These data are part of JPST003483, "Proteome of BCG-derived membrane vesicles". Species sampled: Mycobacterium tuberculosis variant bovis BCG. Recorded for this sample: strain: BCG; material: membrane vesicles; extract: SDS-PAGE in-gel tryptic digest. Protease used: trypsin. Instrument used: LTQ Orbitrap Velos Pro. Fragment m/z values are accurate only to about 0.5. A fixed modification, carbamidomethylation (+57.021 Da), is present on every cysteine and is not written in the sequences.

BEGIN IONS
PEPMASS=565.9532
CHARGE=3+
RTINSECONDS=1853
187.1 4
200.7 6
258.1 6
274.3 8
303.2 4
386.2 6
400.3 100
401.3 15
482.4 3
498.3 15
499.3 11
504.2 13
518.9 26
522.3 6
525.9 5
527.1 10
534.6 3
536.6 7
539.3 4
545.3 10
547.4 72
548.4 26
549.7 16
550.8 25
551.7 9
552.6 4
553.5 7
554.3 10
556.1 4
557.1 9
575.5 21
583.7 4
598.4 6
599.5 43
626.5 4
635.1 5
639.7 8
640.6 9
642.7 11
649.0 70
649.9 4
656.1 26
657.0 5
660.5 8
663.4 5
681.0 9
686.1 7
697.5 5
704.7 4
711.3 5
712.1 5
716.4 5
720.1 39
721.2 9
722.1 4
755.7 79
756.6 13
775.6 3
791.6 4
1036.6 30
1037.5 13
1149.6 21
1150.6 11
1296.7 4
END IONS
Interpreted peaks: 303.2 y3; 400.3 y4; 200.7 y4 2+; 547.4 y5; 274.3 y5 2+; 660.5 y6; 775.6 y7; 549.7 y10 2+; 599.5 y11 2+; 656.1 y12 2+; 720.1 y13 2+; 755.7 y14 2+; 504.2 y14 3+; 187.1 b2; 258.1 b3; 386.2 b4; 598.4 b6; 1036.6 b10; 518.9 b10 2+; 1149.6 b11; 575.5 b11 2+; 1296.7 b12; 649.0 b12 2+; 697.5 b13 2+; 482.4 b5-NH3; 401.3 y4 13C; 548.4 y5 13C; 1037.5 b10 13C; 1150.6 b11 13C
Candidate: DAAQIVHEGDIFPGAR
Conf.: firm, 99%
Error: +0.1 ppm
Backbone bonds with an ion: 10 of 15
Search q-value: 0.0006
From protein: tRNA (adenine(58)-N(1))-methyltransferase TrmI (trmI, P9WFZ1)
Protein positions: 87-102
Organism: Mycobacterium tuberculosis
Precursor neutral mass: 1694.838 Da